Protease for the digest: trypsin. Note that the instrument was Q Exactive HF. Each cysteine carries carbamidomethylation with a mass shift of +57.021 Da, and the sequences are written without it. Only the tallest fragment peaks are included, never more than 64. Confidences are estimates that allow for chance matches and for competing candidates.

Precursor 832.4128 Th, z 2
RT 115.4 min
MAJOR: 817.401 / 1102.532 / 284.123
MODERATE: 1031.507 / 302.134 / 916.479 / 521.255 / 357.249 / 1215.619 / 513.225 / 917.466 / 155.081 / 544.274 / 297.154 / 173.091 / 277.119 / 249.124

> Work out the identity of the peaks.
mz,ion
521.255,y5
817.401,y8 +PAQ
916.479,y9 +V
1031.507,y10 +D
1102.532,y11 +A
1215.619,y12 +L
173.091,b2 +AT
302.134,b3 +E
155.081,b2-H2O
284.123,b3-H2O
544.274,b5-H2O
249.124,int EF-CO
277.119,int EF
297.154,int PAQ
513.225,int PAQTD

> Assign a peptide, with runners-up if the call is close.
1. ATEFLADVPAQTDASK (99%)

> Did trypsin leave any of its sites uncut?
No, none.